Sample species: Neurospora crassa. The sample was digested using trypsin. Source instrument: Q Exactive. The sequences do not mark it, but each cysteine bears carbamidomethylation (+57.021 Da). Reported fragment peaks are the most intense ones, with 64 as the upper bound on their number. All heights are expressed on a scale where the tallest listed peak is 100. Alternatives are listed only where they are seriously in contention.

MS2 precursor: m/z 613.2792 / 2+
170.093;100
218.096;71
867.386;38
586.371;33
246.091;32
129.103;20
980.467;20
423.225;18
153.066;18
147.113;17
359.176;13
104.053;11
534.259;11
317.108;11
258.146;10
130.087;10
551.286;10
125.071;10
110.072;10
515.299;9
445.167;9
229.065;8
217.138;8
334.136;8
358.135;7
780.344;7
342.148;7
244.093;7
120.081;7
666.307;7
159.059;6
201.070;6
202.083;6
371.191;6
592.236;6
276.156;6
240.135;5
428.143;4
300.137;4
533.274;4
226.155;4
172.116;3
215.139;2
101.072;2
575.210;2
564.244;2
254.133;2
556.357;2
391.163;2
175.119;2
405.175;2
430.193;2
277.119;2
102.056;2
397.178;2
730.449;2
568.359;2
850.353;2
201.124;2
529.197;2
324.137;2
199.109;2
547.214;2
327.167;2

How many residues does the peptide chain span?
Residue count: 10.

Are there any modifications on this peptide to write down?
None to report.

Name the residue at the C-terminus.
Lysine (K)

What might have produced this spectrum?
NMISNDQFEK [high, 99%]

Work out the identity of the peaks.
101.072 (immonium Q); 102.056 (immonium E); 104.053 (immonium M); 120.081 (immonium F); 129.103 (y1-H2O+); 130.087 (y1-NH3+); 147.113 (y1+); 201.124 (internal-IS); 202.083 (internal-SN); 218.096 (a2+); 229.065 (b2-NH3+); 244.093 (internal-DQ); 246.091 (b2+); 258.146 (y2-H2O+); 276.156 (y2+); 277.119 (internal-FE); 317.108 (internal-SND); 342.148 (b3-NH3+); 358.135 (internal-NDQ); 359.176 (b3+); 391.163 (internal-DQF); 405.175 (internal-QFE); 423.225 (y3+); 430.193 (internal-ISND); 445.167 (internal-SNDQ); 533.274 (y4-H2O+); 534.259 (y4-NH3+); 551.286 (y4+); 666.307 (y5+); 850.353 (y7-NH3+); 867.386 (y7+); 980.467 (y8+)

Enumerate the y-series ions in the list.
y1, y2, y3, y4, y5, y7 and y8.

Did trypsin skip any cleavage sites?
No.

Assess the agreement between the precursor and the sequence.
Error in ppm: -0.5 (calculated m/z 613.2795).